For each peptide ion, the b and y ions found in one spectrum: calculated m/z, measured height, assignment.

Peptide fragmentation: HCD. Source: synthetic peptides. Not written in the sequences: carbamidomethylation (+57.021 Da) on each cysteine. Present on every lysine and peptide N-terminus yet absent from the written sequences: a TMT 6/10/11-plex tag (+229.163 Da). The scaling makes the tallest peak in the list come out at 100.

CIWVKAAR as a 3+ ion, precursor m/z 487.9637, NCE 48
#1 175.119: 74 y1
#2 246.156: 7 y2
#3 317.193: 9 y3
#4 387.263: 4 y5^2+
#5 390.201: 100 b1
#6 480.303: 2 y6^2+
#7 503.285: 50 b2
#8 674.451: 3 y4
#9 689.364: 28 b3
#10 773.519: 4 y5
#11 788.433: 8 b4
#12 959.599: 6 y6
#13 1072.683: 2 y7

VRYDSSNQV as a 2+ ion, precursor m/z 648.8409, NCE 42
#1 118.086: 7 y1
#2 246.145: 4 y2
#3 329.239: 11 b1
#4 382.219: 100 b4^2+
#5 425.735: 9 b5^2+
#6 469.251: 11 b6^2+
#7 485.340: 7 b2
#8 526.272: 45 b7^2+
#9 590.301: 16 b8^2+
#10 648.403: 3 b3
#11 763.430: 17 b4
#12 850.462: 4 b5
#13 937.494: 7 b6
#14 968.443: 2 y8
#15 1051.537: 21 b7

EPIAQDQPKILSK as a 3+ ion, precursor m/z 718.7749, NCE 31
#1 359.213: 57 b1
#2 376.276: 7 y1
#3 463.308: 10 y2
#4 569.350: 7 b3
#5 572.397: 37 y6^2+
#6 576.392: 13 y3
#7 636.426: 100 y7^2+
#8 640.387: 7 b4
#9 693.940: 7 y8^2+
#10 733.424: 17 b9^2+
#11 757.969: 7 y9^2+
#12 768.445: 3 b5
#13 789.966: 13 b10^2+
#14 793.488: 13 y10^2+
#15 846.508: 10 b11^2+
#16 883.472: 60 b6
#17 890.024: 7 b12^2+
#18 898.556: 83 y12^2+
#19 1011.531: 13 b7
#20 1143.786: 10 y6

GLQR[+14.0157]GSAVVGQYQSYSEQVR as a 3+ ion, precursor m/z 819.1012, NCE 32
#1 175.119: 75 y1
#2 274.187: 11 y2
#3 287.192: 9 b1
#4 349.729: 16 b4^2+
#5 402.246: 39 y3
#6 421.756: 9 b6^2+
#7 457.274: 22 b7^2+
#8 506.809: 65 b8^2+
#9 528.334: 20 b3
#10 531.289: 16 y4
#11 556.343: 52 b9^2+
#12 584.854: 37 b10^2+
#13 618.321: 47 y5
#14 648.883: 96 b11^2+
#15 730.415: 57 b12^2+
#16 781.384: 42 y6
#17 794.444: 28 b13^2+
#18 837.960: 12 b14^2+
#19 868.416: 100 y7
#20 1012.610: 12 b8
#21 1159.538: 45 y9
#22 1344.618: 32 y11
#23 1443.686: 13 y12

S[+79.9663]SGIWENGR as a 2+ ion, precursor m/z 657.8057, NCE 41
#1 175.119: 100 y1
#2 232.140: 26 y2
#3 346.183: 69 y3
#4 397.169: 14 b1
#5 475.226: 17 y4
#6 541.222: 14 b3
#7 654.306: 13 b4
#8 661.305: 23 y5
#9 774.389: 5 y6
#10 831.411: 14 y7
#11 918.443: 14 y8

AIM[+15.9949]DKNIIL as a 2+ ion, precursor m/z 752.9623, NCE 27
#1 301.207: 8 b1
#2 414.291: 7 b2
#3 517.309: 2 b5^2+
#4 561.327: 2 b3
#5 574.331: 7 b6^2+
#6 630.873: 57 b7^2+
#7 676.354: 20 b4
#8 687.415: 100 b8^2+
#9 829.571: 22 y5
#10 944.598: 1 y6
#11 1091.633: 3 y7
#12 1204.717: 3 y8

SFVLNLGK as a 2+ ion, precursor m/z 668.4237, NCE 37
#1 317.202: 67 b1
#2 376.276: 37 y1
#3 433.297: 92 y2
#4 464.271: 90 b2
#5 546.381: 45 y3
#6 563.339: 100 b3
#7 660.424: 97 y4
#8 676.423: 59 b4
#9 773.508: 64 y5
#10 790.466: 57 b5
#11 872.577: 24 y6
#12 903.550: 25 b6
#13 960.572: 10 b7
#14 1019.645: 19 y7

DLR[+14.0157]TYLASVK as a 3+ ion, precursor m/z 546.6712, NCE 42
#1 238.176: 1 y2^2+
#2 314.703: 20 b3^2+
#3 345.197: 94 b1
#4 365.226: 9 b4^2+
#5 376.276: 100 y1
#6 446.758: 12 b5^2+
#7 458.281: 16 b2
#8 475.344: 26 y2
#9 503.300: 13 b6^2+
#10 538.819: 14 b7^2+
#11 562.376: 54 y3
#12 582.335: 21 b8^2+
#13 590.866: 1 y8^2+
#14 628.398: 1 b3
#15 631.869: 4 b9^2+
#16 633.413: 57 y4
#17 647.408: 51 y9^2+
#18 746.497: 15 y5
#19 909.561: 6 y6
#20 1005.593: 3 b6
#21 1010.608: 5 y7
#22 1076.630: 3 b7
#23 1163.662: 5 b8
#24 1262.731: 2 b9

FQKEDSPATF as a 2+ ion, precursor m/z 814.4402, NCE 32
#1 166.086: 1 y1
#2 267.134: 4 y2
#3 377.239: 4 b1
#4 435.224: 4 y4
#5 505.297: 4 b2
#6 522.256: 2 y5
#7 553.816: 100 b5^2+
#8 597.332: 21 b6^2+
#9 645.858: 7 b7^2+
#10 681.377: 34 b8^2+
#11 731.901: 24 b9^2+
#12 862.555: 1 b3
#13 991.598: 1 b4
#14 1106.625: 11 b5
#15 1123.583: 2 y8
#16 1193.657: 6 b6
#17 1251.642: 3 y9
#18 1361.747: 1 b8

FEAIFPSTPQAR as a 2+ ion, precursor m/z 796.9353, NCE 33
#1 175.119: 45 y1
#2 246.156: 6 y2
#3 374.215: 1 y3
#4 377.239: 60 b1
#5 471.267: 27 y4
#6 506.281: 81 b2
#7 572.315: 6 y5
#8 577.318: 79 b3
#9 659.347: 5 y6
#10 690.402: 100 b4
#11 756.400: 93 y7
#12 837.471: 85 b5
#13 903.468: 58 y8
#14 934.524: 2 b6
#15 1016.552: 20 y9
#16 1021.556: 6 b7
#17 1087.589: 29 y10
#18 1122.603: 15 b8
#19 1216.632: 23 y11
#20 1347.715: 2 b10
#21 1418.752: 3 b11